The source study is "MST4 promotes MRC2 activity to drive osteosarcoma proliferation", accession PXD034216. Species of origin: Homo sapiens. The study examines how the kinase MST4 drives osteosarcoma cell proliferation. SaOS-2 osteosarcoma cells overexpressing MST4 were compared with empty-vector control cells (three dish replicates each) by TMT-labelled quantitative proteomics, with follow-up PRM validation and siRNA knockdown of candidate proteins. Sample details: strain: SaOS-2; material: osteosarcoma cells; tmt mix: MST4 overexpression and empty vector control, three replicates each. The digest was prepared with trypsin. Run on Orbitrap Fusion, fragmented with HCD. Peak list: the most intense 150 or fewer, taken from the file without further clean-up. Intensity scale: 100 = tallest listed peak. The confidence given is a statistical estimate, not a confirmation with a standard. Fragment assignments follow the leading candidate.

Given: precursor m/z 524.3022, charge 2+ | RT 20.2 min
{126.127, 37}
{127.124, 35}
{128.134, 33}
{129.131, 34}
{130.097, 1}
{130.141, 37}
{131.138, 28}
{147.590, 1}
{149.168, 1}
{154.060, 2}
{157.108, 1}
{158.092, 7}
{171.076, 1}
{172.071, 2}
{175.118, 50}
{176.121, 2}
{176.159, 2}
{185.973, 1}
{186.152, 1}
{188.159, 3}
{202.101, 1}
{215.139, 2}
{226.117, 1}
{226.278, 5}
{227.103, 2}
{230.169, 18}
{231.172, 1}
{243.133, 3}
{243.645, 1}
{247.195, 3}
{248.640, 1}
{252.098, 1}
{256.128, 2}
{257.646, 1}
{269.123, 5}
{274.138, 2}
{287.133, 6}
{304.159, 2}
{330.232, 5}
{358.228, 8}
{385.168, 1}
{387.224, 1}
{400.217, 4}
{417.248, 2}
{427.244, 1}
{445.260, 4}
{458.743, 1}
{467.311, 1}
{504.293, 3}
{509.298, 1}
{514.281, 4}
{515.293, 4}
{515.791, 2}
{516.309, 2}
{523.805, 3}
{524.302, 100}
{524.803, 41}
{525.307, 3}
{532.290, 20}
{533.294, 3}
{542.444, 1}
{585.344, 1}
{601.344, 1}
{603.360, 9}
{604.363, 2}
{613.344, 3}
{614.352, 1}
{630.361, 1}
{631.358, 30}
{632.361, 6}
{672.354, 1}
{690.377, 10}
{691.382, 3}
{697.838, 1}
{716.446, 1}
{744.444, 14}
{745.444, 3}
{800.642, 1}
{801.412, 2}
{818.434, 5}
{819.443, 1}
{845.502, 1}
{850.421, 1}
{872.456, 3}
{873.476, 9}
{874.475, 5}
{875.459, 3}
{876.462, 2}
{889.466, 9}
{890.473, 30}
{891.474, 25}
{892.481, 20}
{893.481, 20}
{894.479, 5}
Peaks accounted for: parent++ (524.302), y1 (175.118), parent++ M+1 (524.803), tag reporter (126.127), tag reporter (130.141), tag reporter (127.124), tag reporter (129.131), tag reporter (128.134), b4 (631.358), tag reporter (131.138), b3 (532.290), cleaved tag (230.169), b5 (744.444), y6 (690.377), a4 (603.360), b6 (873.476), b1 (358.228), y1-NH3 (158.092), b4 M+1 (632.361), y2-NH3 (287.133), b6 M+1 (874.475), a1 (330.232), b2 (445.260), y3-NH3 (400.217), parent-H2O++ (515.293), b3-H2O (514.281), b3 M+1 (533.294), y6 M+1 (691.382), b4-H2O (613.344), int. LE (243.133), b5 M+1 (745.444), parent++ M+2 (525.307), a3 (504.293), y4 (516.309), y2 (304.159), int. SSV (274.138), a4 M+1 (604.363), y3 (417.248), int. SSV-H2O (256.128), parent-H2O++ M+1 (515.791), y1 M+1 (176.121), int. LE-CO (215.139), b4-H2O M+1 (614.352), b2-H2O (427.244), a5 (716.446), cleaved tag M+1 (231.172), y1-H2O (157.108), int. SSVL (387.224)
Top hit: [+229.1629]-QSSVLER (prob. 0.99)
Modified residues: a TMT 6/10/11-plex tag on the N-terminus | Mass error: -2.4 ppm | Explained intensity: 77% | Bonds covered: 6 of 6 | Source protein: Nucleoprotein TPR (TPR, P12270) | Protein's organism: Homo sapiens | Neutral mass: 1046.590 Da